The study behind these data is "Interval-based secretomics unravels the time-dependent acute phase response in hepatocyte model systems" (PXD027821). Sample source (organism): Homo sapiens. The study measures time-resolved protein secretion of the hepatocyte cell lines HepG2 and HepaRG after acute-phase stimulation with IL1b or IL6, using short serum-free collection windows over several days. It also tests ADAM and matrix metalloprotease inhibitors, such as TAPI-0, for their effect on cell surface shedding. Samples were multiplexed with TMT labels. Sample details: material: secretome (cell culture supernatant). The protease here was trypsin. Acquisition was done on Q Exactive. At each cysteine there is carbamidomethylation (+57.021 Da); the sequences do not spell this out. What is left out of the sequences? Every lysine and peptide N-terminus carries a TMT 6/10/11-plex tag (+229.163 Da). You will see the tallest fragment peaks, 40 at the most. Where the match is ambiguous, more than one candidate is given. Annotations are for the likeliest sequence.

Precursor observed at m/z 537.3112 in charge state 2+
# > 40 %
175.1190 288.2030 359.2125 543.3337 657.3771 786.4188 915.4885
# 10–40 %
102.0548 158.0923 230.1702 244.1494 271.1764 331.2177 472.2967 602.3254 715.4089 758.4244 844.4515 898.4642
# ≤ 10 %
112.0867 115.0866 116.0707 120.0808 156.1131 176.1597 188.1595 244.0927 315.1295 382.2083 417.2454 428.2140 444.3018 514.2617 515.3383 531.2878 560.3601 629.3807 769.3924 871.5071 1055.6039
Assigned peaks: 175.1190 -> y1 +R, 288.2030 -> y2 +L, 417.2454 -> y3 +E, 531.2878 -> y4 +N, 602.3254 -> y5 +A, 715.4089 -> y6 +L, 359.2125 -> b1 +E, 472.2967 -> b2 +L, 543.3337 -> b3 +A, 657.3771 -> b4 +N, 786.4188 -> b5 +E, 158.0923 -> y1-NH3, 271.1764 -> y2-NH3, 514.2617 -> y4-NH3, 769.3924 -> b5-NH3, 331.2177 -> a1, 444.3018 -> a2, 515.3383 -> a3, 629.3807 -> a4, 758.4244 -> a5, 244.0927 -> int(NE), 315.1295 -> int(ANE), 428.2140 -> int(LANE), 102.0548 -> imm. E, 112.0867 -> imm. R-NH3, 230.1702 -> cleaved tag
Sequence: ELANELR [weak, 50%] or ELANEIR [weak, 50%]
Neutral mass: 1072.608 Da